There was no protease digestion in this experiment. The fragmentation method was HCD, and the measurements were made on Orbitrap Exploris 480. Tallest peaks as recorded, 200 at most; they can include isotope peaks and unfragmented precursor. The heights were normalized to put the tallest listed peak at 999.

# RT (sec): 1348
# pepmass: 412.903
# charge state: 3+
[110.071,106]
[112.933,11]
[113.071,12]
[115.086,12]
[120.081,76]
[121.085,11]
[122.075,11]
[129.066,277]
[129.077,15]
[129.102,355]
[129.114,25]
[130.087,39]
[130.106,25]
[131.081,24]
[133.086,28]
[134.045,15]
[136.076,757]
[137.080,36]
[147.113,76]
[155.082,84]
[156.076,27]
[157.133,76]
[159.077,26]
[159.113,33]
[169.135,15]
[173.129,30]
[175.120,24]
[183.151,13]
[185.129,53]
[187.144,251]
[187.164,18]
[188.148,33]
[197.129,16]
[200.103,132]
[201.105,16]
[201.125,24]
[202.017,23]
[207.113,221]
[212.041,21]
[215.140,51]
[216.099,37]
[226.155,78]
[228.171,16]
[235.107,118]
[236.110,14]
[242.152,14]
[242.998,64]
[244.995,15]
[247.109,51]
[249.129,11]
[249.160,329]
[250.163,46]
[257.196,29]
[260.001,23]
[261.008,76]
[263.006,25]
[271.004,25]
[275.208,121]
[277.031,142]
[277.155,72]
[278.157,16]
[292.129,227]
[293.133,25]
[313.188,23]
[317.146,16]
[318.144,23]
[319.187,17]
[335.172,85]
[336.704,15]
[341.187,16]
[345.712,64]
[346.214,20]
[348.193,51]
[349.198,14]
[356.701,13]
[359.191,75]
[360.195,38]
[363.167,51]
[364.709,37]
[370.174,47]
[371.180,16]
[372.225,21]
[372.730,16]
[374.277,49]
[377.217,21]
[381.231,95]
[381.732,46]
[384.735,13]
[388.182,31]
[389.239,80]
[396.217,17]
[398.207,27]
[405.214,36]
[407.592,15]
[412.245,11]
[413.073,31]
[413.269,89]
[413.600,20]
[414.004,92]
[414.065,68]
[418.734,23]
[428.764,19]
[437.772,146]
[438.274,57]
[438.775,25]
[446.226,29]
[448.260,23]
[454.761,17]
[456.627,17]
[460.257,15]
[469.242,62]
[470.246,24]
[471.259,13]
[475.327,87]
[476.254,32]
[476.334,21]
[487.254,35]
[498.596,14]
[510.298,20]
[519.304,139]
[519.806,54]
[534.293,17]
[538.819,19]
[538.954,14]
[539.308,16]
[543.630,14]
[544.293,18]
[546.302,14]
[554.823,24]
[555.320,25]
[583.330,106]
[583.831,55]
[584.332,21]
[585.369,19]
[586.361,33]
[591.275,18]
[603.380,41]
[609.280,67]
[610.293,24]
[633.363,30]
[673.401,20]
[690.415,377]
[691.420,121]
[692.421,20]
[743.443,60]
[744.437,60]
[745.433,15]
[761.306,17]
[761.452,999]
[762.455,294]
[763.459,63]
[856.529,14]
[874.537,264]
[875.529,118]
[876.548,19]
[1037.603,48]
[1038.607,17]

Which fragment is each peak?
761.452: y7
136.076: immonium Y
690.415: y6
129.102: y1-H2O
249.160: internal YI-CO
762.455: y7 isotope
129.066: b2
874.537: y8
292.129: internal GAY
207.113: internal AY-CO
437.772: y8^2
519.304: y9^2
200.103: b3
275.208: y2
691.420: y6 isotope
235.107: internal AY
583.330: y11^2
381.231: y7^2
475.327: y4
335.172: a4
147.113: y1
157.133: internal IA-CO
277.155: internal YI
345.712: y6^2
763.459: y7 2nd isotope
743.443: y7-H2O
438.274: y8^2 isotope
583.831: y11^2 isotope
519.806: y9^2 isotope
185.129: internal IA
363.167: b4
348.193: internal AYI
374.277: y3
1037.603: y9
250.163: internal YI-CO isotope
381.732: y7^2 isotope
603.380: y5
130.087: y1-NH3
216.099: internal SQ
405.214: internal GAYI
137.080: immonium Y isotope
586.361: y5-NH3
476.254: b5
388.182: internal ASQT
173.129: internal TV-CO
257.196: y2-H2O
159.077: internal AS
438.775: y8^2 2nd isotope
130.106: y1-H2O isotope
555.320: y10^2 isotope
293.133: internal GAY isotope
554.823: y10^2
131.081: internal AS-CO
201.125: internal TV
448.260: a5
584.332: y11^2 2nd isotope
476.334: y4 isotope
372.225: y7-H2O^2
510.298: y9-H2O^2
346.214: y6^2 isotope
692.421: y6 2nd isotope
585.369: y5-H2O
428.764: y8-H2O^2
1038.607: y9 isotope
278.157: internal YI isotope
201.105: b3 isotope
317.146: internal SQT
372.730: y7-H2O^2 isotope
228.171: internal VK
336.704: y6-H2O^2
349.198: internal AYI isotope
856.529: y8-H2O
236.110: internal AY isotope

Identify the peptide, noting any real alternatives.
AGAYIASQTVKK 0.99

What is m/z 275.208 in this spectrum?
The m/z 275.208 peak is y2, meaning the last 2 residues (KK), charge 1+.